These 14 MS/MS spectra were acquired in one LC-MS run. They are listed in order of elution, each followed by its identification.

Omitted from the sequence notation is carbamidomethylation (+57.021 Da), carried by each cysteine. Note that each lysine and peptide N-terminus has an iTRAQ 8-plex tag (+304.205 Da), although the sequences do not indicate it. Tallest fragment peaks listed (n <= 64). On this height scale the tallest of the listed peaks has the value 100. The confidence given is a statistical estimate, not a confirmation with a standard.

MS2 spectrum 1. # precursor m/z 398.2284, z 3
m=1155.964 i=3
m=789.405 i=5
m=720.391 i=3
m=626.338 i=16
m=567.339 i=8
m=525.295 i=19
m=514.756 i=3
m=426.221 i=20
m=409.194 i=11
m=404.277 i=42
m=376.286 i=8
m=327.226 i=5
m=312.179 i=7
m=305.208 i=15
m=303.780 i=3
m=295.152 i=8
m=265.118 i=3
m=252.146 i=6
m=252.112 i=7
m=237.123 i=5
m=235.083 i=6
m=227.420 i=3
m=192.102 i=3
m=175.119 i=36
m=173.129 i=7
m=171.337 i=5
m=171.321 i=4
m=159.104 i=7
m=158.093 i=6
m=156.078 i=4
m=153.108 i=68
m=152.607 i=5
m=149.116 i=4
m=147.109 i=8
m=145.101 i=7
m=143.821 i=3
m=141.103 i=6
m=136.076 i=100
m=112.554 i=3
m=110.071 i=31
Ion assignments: 175.12 y1, 312.18 y2, 426.22 y3, 525.30 y4, 626.34 y5, 789.41 y6, 404.28 b1, 567.34 b2, 158.09 y1-NH3, 295.15 y2-NH3, 409.19 y3-NH3, 376.29 a1, 237.12 internal YT-CO, 265.12 internal YT, 110.07 imm(H), 136.08 imm(Y)
Shortlist:
1. VYTVNHR, probability 99%
Modifications: only the fixed ones
Chemical formula: C46[13C]7H85N16[15N]O14
Residues whose order the peaks leave open: none

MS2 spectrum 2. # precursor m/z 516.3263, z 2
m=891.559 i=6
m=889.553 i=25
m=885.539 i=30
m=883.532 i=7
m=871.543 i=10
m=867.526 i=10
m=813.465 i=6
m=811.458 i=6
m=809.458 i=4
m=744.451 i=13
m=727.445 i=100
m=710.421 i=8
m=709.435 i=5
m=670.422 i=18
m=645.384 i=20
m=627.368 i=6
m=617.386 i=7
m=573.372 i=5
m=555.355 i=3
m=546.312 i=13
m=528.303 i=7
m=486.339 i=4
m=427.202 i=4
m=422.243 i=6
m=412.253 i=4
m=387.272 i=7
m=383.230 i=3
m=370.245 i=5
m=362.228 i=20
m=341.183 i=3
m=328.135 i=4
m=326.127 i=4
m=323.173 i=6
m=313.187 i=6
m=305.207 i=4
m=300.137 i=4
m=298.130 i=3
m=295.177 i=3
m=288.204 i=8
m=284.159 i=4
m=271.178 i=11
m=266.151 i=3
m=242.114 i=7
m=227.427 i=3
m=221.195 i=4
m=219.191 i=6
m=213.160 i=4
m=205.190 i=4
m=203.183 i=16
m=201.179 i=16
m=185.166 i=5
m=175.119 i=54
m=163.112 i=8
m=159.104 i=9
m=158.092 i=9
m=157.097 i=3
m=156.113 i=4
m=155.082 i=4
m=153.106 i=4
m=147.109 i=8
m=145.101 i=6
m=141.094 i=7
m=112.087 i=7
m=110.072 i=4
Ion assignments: 175.12 y1, 288.20 y2, 387.27 y3, 486.34 y4, 573.37 y5, 670.42 y6, 362.23 b1, 546.31 b3, 645.38 b4, 744.45 b5, 158.09 y1-NH3, 271.18 y2-NH3, 370.25 y3-NH3, 555.36 y5-H2O, 528.30 b3-H2O, 627.37 b4-H2O, 617.39 a4, 266.15 internal PSV-H2O, 284.16 internal PSV, 383.23 internal PSVV, 112.09 imm(R-NH3)
Shortlist:
1. GPSVVLR, probability 99%
Modifications: only the fixed ones
Chemical formula: C39[13C]7H82N13[15N]O12
Residues whose order the peaks leave open: none

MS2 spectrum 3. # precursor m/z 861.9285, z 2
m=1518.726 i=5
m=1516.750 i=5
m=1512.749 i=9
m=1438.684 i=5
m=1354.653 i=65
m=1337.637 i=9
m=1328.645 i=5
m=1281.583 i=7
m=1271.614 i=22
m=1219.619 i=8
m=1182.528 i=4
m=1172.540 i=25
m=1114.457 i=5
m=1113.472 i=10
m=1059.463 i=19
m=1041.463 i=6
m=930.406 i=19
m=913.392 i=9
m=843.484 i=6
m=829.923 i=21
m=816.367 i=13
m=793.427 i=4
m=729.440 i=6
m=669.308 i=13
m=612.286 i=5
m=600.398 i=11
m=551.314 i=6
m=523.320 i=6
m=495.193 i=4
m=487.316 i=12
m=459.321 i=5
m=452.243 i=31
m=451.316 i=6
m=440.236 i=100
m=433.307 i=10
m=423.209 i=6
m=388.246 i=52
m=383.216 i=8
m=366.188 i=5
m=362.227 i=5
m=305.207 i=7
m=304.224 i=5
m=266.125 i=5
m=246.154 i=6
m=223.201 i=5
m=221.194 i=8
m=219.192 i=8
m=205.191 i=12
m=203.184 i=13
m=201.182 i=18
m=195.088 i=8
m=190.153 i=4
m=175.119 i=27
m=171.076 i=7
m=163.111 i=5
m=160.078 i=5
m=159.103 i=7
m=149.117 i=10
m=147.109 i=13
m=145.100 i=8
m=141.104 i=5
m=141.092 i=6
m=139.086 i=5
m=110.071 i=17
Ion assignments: 175.12 y1, 246.15 y2, 383.22 y3, 440.24 y4, 612.29 y6, 669.31 y7, 816.37 y8, 930.41 y9, 1059.46 y10, 1172.54 y11, 1271.61 y12, 452.24 b1, 551.31 b2, 366.19 y3-NH3, 423.21 y4-NH3, 913.39 y9-NH3, 1041.46 y10-H2O, 487.32 b2-CH4SO, 600.40 b3-CH4SO, 729.44 b4-CH4SO, 843.48 b5-CH4SO, 1219.62 b9-CH4SO, 523.32 a2, 195.09 internal GH, 266.13 internal GHA, 110.07 imm(H)
Shortlist:
1. M(ox)VLENFGGDGHAR, probability 99%
Modifications: oxidation on M1
Chemical formula: C66[13C]7H115N22[15N]O23S
Residues whose order the peaks leave open: G8-D9

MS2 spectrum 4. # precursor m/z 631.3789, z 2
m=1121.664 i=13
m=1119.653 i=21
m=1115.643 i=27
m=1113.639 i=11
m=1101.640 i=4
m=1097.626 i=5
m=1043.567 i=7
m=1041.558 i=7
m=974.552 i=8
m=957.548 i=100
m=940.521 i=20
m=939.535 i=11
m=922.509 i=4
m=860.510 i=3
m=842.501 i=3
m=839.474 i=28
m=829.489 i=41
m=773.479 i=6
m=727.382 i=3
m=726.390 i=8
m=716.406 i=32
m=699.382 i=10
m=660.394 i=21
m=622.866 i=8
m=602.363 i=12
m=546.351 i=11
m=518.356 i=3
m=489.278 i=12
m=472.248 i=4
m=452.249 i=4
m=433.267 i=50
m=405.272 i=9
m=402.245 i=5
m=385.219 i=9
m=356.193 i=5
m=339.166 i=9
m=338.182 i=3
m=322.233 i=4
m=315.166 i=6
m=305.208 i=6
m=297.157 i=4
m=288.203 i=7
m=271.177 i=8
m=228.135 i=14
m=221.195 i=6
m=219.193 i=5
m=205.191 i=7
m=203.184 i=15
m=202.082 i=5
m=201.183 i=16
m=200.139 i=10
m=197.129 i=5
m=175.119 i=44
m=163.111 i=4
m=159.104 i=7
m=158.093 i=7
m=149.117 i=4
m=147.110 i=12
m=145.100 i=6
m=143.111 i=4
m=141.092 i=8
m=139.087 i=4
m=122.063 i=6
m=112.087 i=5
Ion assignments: 175.12 y1, 288.20 y2, 402.25 y3, 489.28 y4, 602.36 y5, 716.41 y6, 829.49 y7, 433.27 b1, 546.35 b2, 660.39 b3, 773.48 b4, 860.51 b5, 974.55 b6, 158.09 y1-NH3, 271.18 y2-NH3, 385.22 y3-NH3, 472.25 y4-NH3, 699.38 y6-NH3, 842.50 b5-H2O, 405.27 a1, 518.36 a2, 622.87 precursor-NH3 2+, 200.14 internal IN-CO, 202.08 internal SN, 228.14 internal IN, 297.16 internal NLS-H2O, 315.17 internal NLS, 112.09 imm(R-NH3)
Shortlist:
1. QINLSNIR, probability 99%
Modifications: only the fixed ones
Chemical formula: C47[13C]7H96N17[15N]O16
Residues whose order the peaks leave open: none

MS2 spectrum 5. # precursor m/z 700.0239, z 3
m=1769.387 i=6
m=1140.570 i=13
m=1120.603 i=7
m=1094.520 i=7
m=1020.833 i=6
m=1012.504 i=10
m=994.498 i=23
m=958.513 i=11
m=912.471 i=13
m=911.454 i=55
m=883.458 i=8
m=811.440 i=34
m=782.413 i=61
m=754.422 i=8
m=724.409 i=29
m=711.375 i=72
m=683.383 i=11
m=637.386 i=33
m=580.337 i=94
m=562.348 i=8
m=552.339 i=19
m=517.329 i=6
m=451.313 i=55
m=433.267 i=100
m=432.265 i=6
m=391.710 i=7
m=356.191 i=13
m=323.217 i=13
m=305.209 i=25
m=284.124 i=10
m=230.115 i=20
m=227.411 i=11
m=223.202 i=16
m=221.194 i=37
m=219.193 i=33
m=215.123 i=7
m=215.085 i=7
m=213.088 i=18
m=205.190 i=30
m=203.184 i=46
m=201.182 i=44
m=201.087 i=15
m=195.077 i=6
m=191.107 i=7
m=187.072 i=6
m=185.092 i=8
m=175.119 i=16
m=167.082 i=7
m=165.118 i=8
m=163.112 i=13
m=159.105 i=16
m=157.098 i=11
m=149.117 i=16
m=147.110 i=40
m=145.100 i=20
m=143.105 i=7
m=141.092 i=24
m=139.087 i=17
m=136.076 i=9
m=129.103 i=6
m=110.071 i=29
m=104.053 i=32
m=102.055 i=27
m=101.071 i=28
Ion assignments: 451.31 y1, 637.39 y3, 724.41 y4, 811.44 y5, 958.51 y6, 433.27 b1, 580.34 b2, 711.38 b3, 782.41 b4, 911.45 b5, 1012.50 b6, 1140.57 b7, 562.35 y2-H2O, 994.50 b6-H2O, 552.34 a2, 683.38 a3, 754.42 a4, 883.46 a5, 187.07 internal GE, 201.09 internal AE, 101.07 imm(Q), 102.06 imm(E), 104.05 imm(M), 305.21 tag ion
Shortlist:
1. QFMAETQFSSGEK, probability 99%
Modifications: only the fixed ones
Chemical formula: C78[13C]14H144N22[15N]2O29S
Residues whose order the peaks leave open: G11-E12

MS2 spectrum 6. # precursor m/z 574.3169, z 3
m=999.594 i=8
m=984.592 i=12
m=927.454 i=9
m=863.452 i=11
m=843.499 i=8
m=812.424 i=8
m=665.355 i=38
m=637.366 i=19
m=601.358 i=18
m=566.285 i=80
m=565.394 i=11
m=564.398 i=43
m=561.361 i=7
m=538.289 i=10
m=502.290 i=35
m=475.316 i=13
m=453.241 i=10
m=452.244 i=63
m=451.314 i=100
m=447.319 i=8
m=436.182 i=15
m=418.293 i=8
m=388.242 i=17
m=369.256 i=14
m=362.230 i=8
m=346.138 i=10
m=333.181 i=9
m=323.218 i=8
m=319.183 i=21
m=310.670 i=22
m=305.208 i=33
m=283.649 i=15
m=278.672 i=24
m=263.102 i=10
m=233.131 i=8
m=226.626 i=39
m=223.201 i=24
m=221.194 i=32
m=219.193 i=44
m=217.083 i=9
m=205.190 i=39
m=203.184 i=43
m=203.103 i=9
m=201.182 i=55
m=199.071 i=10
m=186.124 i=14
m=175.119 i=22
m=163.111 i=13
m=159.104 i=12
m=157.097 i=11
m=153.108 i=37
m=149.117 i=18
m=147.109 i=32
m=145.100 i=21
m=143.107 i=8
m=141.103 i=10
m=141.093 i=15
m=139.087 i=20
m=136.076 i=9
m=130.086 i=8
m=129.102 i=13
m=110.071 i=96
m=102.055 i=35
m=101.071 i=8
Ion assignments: 451.31 y1, 564.40 y2, 452.24 b1, 566.29 b2, 665.36 b3, 812.42 b4, 927.45 b5, 502.29 b2-CH4SO, 601.36 b3-CH4SO, 863.45 b5-CH4SO, 538.29 a2, 637.37 a3, 102.06 imm(E), 305.21 tag ion
Shortlist:
1. M(ox)NVFDTELK, probability 99%
Modifications: oxidation on M1
Chemical formula: C62[13C]14H125N17[15N]2O23S
Residues whose order the peaks leave open: T6-E7

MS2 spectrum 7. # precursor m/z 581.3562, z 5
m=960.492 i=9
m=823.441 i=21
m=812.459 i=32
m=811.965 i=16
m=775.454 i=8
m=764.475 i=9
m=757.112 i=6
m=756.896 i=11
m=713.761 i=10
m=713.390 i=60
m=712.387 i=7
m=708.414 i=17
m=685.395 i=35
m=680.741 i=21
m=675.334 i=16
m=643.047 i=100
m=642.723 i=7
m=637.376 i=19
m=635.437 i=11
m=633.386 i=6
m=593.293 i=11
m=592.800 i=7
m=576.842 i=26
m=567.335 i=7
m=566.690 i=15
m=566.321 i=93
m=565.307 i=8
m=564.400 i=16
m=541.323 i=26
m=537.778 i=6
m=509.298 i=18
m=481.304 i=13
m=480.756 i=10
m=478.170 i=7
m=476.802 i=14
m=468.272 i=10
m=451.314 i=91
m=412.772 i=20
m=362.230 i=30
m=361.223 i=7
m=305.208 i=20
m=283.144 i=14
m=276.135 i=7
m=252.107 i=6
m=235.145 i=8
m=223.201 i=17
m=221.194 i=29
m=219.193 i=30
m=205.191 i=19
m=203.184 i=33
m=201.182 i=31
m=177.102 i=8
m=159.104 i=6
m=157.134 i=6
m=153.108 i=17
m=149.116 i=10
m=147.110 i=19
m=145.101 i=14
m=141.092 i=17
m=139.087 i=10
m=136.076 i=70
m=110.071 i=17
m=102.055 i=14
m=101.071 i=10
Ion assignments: 451.31 y1, 564.40 y2, 635.44 y3, 764.48 y4, 412.77 b2 2+, 476.80 b3 2+, 541.32 b4 2+, 576.84 b5 2+, 633.39 b6 2+, 566.69 b7 3+, 643.05 b9 3+, 680.74 b10 3+, 713.76 b11 3+, 775.45 internal LKND, 101.07 imm(Q), 102.06 imm(E), 305.21 tag ion
Shortlist:
1. SKQEALKNDLVEALK, probability 99%
Modifications: only the fixed ones
Chemical formula: C101[13C]28H224N32[15N]4O37
Residues whose order the peaks leave open: S1-K2, N8-D9

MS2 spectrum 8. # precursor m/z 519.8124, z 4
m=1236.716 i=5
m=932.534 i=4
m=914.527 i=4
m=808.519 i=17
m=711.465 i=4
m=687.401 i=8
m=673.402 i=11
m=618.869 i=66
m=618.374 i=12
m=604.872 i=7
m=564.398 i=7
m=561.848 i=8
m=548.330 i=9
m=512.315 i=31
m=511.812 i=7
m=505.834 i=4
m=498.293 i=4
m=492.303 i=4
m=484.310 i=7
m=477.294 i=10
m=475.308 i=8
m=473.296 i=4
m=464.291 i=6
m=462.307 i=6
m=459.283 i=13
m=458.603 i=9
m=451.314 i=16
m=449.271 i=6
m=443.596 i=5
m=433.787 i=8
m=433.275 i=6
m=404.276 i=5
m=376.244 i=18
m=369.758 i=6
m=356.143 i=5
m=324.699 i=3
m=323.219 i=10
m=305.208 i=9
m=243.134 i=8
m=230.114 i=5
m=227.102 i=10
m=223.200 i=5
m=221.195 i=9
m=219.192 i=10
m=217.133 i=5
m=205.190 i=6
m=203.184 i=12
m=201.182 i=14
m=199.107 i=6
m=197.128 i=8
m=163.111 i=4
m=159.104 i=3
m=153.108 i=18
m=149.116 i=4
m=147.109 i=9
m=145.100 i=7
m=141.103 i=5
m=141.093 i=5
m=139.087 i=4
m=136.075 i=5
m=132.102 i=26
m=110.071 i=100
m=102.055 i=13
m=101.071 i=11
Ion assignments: 451.31 y1, 564.40 y2, 711.47 y3, 808.52 y4, 473.30 y5 2+, 376.24 b1, 477.29 b2, 548.33 b3, 459.28 b2-H2O, 101.07 imm(Q), 110.07 imm(H), 305.21 tag ion
Shortlist:
1. ATATQLLQHPFIK, probability 99%
Modifications: only the fixed ones
Chemical formula: C82[13C]14H158N24[15N]2O24
Residues whose order the peaks leave open: T4-Q8

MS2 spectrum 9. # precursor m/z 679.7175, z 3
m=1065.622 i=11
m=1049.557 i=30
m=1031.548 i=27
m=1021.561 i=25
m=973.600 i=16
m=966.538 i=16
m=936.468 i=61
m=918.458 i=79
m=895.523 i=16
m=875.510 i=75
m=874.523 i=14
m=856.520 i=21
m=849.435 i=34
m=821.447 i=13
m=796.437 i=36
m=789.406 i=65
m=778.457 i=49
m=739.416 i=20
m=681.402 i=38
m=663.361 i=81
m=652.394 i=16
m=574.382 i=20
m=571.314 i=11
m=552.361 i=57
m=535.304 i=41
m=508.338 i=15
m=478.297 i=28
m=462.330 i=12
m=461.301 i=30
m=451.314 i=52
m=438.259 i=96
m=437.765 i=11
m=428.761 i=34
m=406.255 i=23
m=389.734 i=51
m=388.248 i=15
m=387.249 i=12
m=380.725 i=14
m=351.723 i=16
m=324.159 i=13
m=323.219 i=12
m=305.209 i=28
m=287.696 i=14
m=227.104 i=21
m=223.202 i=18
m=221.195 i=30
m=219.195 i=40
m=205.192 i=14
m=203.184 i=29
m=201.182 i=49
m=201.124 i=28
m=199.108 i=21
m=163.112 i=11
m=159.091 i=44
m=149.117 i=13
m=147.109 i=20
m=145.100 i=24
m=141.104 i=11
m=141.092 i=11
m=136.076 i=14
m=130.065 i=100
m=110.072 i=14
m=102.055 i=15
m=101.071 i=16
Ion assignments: 451.31 y1, 552.36 y2, 681.40 y3, 778.46 y4, 389.73 y4 2+, 875.51 y5, 438.26 y5 2+, 406.26 b1, 535.30 b2, 663.36 b3, 849.44 b4, 936.47 b5, 1049.56 b6, 380.73 y4-H2O 2+, 918.46 b5-H2O, 1031.55 b6-H2O, 821.45 a4, 1021.56 a6, 199.11 internal PE-CO, 201.12 internal SL, 227.10 internal PE, 101.07 imm(Q), 102.06 imm(E), 159.09 imm(W), 305.21 tag ion
Shortlist:
1. TEQWSLLPPETK, probability 99%
Modifications: only the fixed ones
Chemical formula: C79[13C]14H149N21[15N]2O27
Residues whose order the peaks leave open: none

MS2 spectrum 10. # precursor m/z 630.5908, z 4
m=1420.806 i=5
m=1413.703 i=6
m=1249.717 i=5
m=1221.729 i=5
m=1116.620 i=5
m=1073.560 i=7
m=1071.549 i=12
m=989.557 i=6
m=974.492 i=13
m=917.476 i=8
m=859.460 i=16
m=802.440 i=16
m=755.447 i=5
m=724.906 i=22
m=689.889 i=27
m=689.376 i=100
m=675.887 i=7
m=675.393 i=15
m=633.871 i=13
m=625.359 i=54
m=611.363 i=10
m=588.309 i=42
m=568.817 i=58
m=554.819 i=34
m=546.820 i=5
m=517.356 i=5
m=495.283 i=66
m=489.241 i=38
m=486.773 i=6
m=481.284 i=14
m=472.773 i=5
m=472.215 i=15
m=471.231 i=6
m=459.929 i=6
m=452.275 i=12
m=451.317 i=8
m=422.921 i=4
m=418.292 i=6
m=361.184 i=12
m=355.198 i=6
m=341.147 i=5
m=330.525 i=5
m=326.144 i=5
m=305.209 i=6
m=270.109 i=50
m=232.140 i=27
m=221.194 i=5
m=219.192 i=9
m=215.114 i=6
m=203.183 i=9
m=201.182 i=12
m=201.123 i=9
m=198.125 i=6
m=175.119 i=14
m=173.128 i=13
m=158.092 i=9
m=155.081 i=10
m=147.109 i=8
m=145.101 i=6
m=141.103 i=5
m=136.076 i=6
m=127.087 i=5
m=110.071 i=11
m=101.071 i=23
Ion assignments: 175.12 y1, 232.14 y2, 361.18 y3, 489.24 y4, 588.31 y5, 802.44 y7, 917.48 y8, 974.49 y9, 1071.55 y10, 452.28 b1, 755.45 b3, 989.56 b5, 495.28 b5 2+, 330.53 b5 3+, 568.82 b6 2+, 1249.72 b7, 625.36 b7 2+, 459.93 b8 3+, 724.91 b9 2+, 859.46 b12 2+, 158.09 y1-NH3, 215.11 y2-NH3, 471.23 y4-H2O, 472.22 y4-NH3, 486.77 b5-NH3 2+, 127.09 internal PG-CO, 155.08 internal PG, 173.13 internal TV-CO, 201.12 internal TV, 270.11 internal PGD, 341.15 internal APGD, 101.07 imm(Q), 110.07 imm(H)
Shortlist:
1. FFRPHFLQAPGDLTVQEGR, probability 99%
Modifications: only the fixed ones
Chemical formula: C109[13C]7H175N32[15N]O30
Residues whose order the peaks leave open: F2-R3, P4-H5, L13-T14

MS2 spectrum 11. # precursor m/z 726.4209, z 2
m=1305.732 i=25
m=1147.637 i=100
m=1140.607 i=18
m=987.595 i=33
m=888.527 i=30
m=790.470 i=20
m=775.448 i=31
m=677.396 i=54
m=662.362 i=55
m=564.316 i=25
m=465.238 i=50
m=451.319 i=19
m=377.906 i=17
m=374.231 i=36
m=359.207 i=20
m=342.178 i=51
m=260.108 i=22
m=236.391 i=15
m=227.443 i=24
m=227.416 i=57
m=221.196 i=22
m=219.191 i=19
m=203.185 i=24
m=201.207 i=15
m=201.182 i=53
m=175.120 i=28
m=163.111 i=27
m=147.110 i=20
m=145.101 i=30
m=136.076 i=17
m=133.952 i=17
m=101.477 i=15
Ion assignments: 175.12 y1, 359.21 y3, 662.36 y6, 775.45 y7, 888.53 y8, 987.60 y9, 465.24 b1, 564.32 b2, 677.40 b3, 790.47 b4, 342.18 y3-NH3
Shortlist:
1. CVLIFGVPSR, probability 99%
Modifications: only the fixed ones
Chemical formula: C59[13C]7H110N17[15N]O16S
Residues whose order the peaks leave open: F5-V7, P8-S9

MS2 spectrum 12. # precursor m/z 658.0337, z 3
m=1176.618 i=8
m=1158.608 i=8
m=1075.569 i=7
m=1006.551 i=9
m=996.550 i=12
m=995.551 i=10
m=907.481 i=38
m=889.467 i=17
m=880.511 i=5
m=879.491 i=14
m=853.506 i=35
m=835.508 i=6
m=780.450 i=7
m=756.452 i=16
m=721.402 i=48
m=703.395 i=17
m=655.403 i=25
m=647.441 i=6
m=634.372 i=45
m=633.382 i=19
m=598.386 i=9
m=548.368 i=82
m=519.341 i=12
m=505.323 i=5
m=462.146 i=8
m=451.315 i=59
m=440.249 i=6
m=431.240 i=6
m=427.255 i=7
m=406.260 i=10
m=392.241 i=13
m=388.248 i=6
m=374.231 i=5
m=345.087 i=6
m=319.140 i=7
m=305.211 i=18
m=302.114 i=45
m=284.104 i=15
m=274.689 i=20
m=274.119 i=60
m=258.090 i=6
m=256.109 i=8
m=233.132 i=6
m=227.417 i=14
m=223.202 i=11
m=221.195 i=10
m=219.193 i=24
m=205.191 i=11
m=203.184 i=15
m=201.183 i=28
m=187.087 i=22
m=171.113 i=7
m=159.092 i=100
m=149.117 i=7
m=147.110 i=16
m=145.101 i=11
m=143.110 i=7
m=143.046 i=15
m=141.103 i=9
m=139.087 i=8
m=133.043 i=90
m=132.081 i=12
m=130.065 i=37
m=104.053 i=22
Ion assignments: 451.32 y1, 548.37 y2, 274.69 y2 2+, 647.44 y3, 406.26 b1, 519.34 b2, 634.37 b3, 721.40 b4, 907.48 b5, 1006.55 b6, 703.40 b4-H2O, 889.47 b5-H2O, 1075.57 b7-H2O, 1176.62 b8-H2O, 879.49 a5, 256.11 internal SW-H2O, 274.12 internal SW, 104.05 imm(M), 159.09 imm(W), 305.21 tag ion
Shortlist:
1. TIDSWVSTMVPK, probability 99%
Modifications: only the fixed ones
Chemical formula: C75[13C]14H146N20[15N]2O25S
Residues whose order the peaks leave open: S7-M9

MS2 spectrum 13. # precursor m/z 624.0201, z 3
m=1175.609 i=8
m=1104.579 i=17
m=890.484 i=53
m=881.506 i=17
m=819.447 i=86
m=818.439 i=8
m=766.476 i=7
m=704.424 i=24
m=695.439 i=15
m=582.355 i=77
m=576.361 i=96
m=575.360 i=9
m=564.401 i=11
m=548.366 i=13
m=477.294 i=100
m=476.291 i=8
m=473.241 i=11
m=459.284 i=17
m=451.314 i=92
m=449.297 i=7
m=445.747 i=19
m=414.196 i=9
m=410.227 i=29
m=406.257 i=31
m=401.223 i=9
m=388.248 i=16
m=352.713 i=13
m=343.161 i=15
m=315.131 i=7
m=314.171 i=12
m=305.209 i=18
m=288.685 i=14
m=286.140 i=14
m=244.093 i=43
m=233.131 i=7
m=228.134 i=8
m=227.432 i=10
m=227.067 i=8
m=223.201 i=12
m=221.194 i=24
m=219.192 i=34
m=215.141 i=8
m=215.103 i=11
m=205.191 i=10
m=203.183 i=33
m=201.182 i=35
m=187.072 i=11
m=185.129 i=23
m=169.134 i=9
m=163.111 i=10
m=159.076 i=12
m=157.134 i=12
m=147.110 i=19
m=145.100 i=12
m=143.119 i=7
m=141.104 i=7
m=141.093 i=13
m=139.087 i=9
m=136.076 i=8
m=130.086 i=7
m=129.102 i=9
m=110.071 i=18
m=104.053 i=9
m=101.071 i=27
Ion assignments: 451.31 y1, 582.36 y2, 695.44 y3, 766.48 y4, 881.51 y5, 406.26 b1, 477.29 b2, 576.36 b3, 704.42 b4, 819.45 b5, 890.48 b6, 1104.58 b8, 1175.61 b9, 459.28 b2-H2O, 449.30 a2, 548.37 a3, 157.13 internal AL-CO, 159.08 internal DA-CO, 185.13 internal AL, 187.07 internal DA, 215.10 internal VD, 228.13 internal VQ, 244.09 internal QD, 286.14 internal DAV, 315.13 internal QDA, 343.16 internal VQD, 414.20 internal AVQD, 101.07 imm(Q), 104.05 imm(M), 305.21 tag ion
Shortlist:
1. TAVQDAVDALMK, probability 99%
Modifications: only the fixed ones
Chemical formula: C67[13C]14H140N20[15N]2O25S
Residues whose order the peaks leave open: none

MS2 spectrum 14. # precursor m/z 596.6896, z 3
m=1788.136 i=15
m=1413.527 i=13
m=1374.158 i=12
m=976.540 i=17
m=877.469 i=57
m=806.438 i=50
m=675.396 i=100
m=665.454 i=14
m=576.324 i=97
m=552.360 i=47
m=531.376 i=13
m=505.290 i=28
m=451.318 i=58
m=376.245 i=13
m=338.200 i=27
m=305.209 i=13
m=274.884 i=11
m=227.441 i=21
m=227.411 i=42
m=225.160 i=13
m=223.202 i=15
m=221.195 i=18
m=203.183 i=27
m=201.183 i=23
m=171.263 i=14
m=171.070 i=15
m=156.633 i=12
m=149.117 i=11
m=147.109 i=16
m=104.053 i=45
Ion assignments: 451.32 y1, 552.36 y2, 665.45 y3, 376.25 b1, 505.29 b2, 576.32 b3, 675.40 b4, 806.44 b5, 877.47 b6, 976.54 b7, 104.05 imm(M), 305.21 tag ion
Shortlist:
1. AEAVMAVFLTK, probability 99%
Modifications: only the fixed ones
Chemical formula: C68[13C]14H138N18[15N]2O21S
Residues whose order the peaks leave open: none

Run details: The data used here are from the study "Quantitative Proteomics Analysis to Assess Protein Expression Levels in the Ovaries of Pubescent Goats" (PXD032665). The material is from Capra hircus. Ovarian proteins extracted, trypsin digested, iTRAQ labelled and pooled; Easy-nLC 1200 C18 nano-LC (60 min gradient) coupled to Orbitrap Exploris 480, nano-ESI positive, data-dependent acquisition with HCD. The sample: strain: Anhui white goat; material: ovary; itraq mix: prepubertal and pubertal ovaries. Enzymatic digestion was performed using trypsin.